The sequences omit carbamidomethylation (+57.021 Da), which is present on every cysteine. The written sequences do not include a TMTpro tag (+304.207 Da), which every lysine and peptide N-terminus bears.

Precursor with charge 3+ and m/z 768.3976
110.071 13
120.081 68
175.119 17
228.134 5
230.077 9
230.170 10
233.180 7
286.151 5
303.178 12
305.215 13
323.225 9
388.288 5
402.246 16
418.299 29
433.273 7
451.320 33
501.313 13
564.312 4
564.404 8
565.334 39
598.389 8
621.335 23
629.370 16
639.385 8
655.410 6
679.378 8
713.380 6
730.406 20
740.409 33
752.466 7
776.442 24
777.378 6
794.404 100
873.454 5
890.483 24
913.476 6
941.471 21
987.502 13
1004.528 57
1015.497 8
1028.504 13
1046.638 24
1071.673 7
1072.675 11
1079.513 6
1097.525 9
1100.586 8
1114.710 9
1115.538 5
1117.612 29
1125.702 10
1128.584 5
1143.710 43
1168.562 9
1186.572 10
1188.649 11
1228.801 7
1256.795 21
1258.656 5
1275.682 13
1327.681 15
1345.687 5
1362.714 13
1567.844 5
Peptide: LM[Oxidation]NDFSSALNNFQVVQR, near certain
Modified residues: oxidation on M2
Elemental formula: C94[13C]7H160N26[15N]2O31S
Calculated mass: 2302.1701 Da
Precursor mass error: +0.4 ppm
Matched intensity: 65%
Backbone bonds with an ion: 16 of 16
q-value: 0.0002
Protein's organism: Rattus norvegicus
Observed mass: 2302.171 Da
Order not fixed by the main ion series: none
Interpreted peaks:
794.404  b4
120.081  immonium F
1004.528  y8
565.334  b2
1117.612  y9
418.299  b1
776.442  y6
890.483  y7
941.471  b5
730.406  b4-CH4SO
175.119  y1
629.370  y5
402.246  y3
1362.714  y12
1275.682  y11
1028.504  b6
501.313  y4
987.502  y8-NH3
305.215  cleaved tag
303.178  y2
1188.649  y10
1186.572  b8
1097.525  b7-H2O
230.077  internal ND
1168.562  b8-H2O
679.378  b3
1100.586  y9-NH3
777.378  b4-NH3
913.476  a5
1115.538  b7
228.134  internal LN
1345.687  y12-NH3
1258.656  y11-NH3
286.151  y2-NH3
873.454  y7-NH3

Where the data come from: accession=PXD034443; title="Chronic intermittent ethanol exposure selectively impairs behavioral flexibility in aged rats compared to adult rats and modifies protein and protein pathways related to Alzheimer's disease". The origin of the sample is Rattus norvegicus. Recorded for this sample: material: hippocampus; time: aged (70 weeks old at start); tmt mix: ethanol gavage and water gavage rats; fraction: 10. Proteolytic enzyme: trypsin. Acquired on Q Exactive HF.